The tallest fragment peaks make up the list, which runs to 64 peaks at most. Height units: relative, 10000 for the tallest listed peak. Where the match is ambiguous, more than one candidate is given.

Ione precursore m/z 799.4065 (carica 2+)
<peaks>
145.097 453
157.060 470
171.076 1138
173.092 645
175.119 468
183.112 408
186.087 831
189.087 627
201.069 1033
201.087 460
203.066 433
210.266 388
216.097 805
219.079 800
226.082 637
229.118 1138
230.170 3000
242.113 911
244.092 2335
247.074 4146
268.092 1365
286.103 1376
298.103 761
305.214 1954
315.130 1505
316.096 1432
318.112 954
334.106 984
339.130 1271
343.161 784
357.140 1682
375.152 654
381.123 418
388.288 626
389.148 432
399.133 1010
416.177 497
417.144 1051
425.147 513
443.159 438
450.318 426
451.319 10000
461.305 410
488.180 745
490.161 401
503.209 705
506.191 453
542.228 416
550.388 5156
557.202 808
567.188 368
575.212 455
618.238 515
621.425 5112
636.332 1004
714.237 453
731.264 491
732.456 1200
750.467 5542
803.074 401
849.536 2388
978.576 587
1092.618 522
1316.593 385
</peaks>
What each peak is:
451.319,y_1 +K(+304.21)
550.388,y_2 +V
621.425,y_3 +A
750.467,y_4 +E
849.536,y_5 +V
978.576,y_6 +E
1092.618,y_7 +N
247.074,b_2 +MD
334.106,b_3 +S
506.191,b_5 +TA
732.456,y_4-H2O
316.096,b_3-H2O
417.144,b_4-H2O
488.180,b_5-H2O
731.264,b_7-H2O
219.079,a_2
145.097,internal TA-CO
171.076,internal ST-H2O
173.092,internal TA
186.087,internal AN
189.087,internal ST
201.087,internal EA
203.066,internal DS
216.097,internal NE-CO
226.082,internal NE-H2O
229.118,internal EV
244.092,internal NE
315.130,internal ANE
343.161,internal NEV
375.152,internal DSTA
416.177,internal TANE
305.214,whole tag
Best hit: MDSTANEVEAVK(+304.21)
Confidence in the match: confident, 99%
Mods: a TMTpro tag on K12
Chemical formula: C60[13C]7H113N15[15N]2O25S
Backbone bonds with an ion: 9 of 11
From protein: Protein disulfide-isomerase (P4hb, P09103)
Residues: 427-438
Species: Mus musculus
Stretches of unproven order: M1-D2, T4-A5

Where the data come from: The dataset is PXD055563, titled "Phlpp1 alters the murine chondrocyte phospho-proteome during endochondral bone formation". The sample was sourced from Mus musculus. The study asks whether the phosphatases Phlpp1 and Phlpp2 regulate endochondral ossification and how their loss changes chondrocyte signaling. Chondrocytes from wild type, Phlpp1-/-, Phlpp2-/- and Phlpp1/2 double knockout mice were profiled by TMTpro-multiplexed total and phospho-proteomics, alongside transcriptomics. Sample conditions: material: chondrocytes; extract: total protein (unenriched); fraction: 06. The protease used was trypsin. Acquisition was done on Orbitrap Fusion Lumos.